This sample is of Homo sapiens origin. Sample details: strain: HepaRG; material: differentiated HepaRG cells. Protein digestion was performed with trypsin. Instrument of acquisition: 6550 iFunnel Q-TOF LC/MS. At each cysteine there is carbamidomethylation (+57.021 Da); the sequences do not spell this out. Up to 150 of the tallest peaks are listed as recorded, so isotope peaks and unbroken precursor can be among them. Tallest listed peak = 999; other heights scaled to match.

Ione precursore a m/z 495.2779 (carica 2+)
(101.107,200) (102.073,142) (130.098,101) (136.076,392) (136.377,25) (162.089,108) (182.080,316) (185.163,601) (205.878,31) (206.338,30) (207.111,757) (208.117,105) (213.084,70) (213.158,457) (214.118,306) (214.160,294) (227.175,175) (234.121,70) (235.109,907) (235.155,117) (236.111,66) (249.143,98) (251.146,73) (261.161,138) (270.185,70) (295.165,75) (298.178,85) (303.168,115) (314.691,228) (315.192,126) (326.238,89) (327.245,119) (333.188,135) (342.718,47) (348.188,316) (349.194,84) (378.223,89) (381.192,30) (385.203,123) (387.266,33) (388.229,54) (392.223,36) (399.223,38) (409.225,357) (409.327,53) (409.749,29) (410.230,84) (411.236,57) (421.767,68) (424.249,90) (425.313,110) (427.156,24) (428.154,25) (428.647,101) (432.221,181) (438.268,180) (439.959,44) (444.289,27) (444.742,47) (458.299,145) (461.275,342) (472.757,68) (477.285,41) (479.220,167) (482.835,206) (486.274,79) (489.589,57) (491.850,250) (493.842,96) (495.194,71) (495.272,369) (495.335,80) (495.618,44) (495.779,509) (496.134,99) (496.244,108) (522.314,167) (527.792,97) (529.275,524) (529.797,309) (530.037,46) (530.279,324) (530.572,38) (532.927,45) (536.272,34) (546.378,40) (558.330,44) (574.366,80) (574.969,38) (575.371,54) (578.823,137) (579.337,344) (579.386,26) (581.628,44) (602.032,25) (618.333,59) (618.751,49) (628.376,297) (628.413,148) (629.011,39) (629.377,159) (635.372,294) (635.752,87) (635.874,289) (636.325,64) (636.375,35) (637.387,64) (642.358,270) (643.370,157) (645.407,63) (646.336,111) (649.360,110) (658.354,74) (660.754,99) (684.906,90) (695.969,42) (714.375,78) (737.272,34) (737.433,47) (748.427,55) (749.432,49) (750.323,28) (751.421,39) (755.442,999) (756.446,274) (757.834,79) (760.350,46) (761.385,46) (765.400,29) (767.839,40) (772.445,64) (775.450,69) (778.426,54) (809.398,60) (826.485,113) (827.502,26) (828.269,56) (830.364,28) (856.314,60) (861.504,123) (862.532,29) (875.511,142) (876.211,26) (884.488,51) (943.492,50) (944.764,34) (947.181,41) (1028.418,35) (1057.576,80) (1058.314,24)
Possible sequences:
#1 YALLPHLY | 0.99
Precursor mass error: +3.1 ppm
Share of listed intensity explained: 34%
Protein: Lysosomal alpha-glucosidase (GAA, P10253)
Protein's organism: Homo sapiens
Neutral mass: 988.541 Da
Termini: one end was not made by the enzyme
Annotated peaks: 182.080: y(1) +Y, 295.165: y(2) +L, 432.221: y(3) +H, 529.275: y(4) +P, 642.358: y(5) +L, 755.442: y(6) +L, 378.223: y(6)²⁺, 826.485: y(7) +A, 235.109: b(2) +YA, 348.188: b(3) +L, 461.275: b(4) +L, 558.330: b(5) +P, 207.111: a(2), 486.274: precursor-H2O²⁺, 495.272: precursor²⁺, 136.076: immonium Y, 208.117: a(2) isotope, 236.111: b(2) isotope, 349.194: b(3) isotope, 530.279: y(4) isotope, 756.446: y(6) isotope